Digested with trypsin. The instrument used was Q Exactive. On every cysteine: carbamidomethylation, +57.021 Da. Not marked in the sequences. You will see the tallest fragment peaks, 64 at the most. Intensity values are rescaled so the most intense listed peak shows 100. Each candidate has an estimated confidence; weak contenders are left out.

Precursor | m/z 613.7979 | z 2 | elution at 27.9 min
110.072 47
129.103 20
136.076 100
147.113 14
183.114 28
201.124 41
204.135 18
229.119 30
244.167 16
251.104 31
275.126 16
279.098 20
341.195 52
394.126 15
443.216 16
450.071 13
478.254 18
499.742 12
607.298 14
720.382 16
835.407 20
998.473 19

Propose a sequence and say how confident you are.
LDYDLEHHGK
Confidence: confident
Could also be: nothing close

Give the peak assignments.
136.076 -> Imm-Y, 341.195 -> y3, 110.072 -> Imm-H, 201.124 -> a2, 251.104 -> int DY-CO, 229.119 -> b2, 835.407 -> y7, 279.098 -> int DY, 129.103 -> y1-H2O, 998.473 -> y8, 478.254 -> y4, 204.135 -> y2, 720.382 -> y6, 275.126 -> int HH, 394.126 -> int DYD, 607.298 -> y5, 147.113 -> y1, 499.742 -> y8^2

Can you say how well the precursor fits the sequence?
Calculated m/z: 613.7937; error: +6.9 ppm.

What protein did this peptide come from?
Thiol proteinase inhibitor (KNG1, A0A5F5PUE2), residues 481 to 490.

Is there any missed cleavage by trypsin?
The peptide contains none.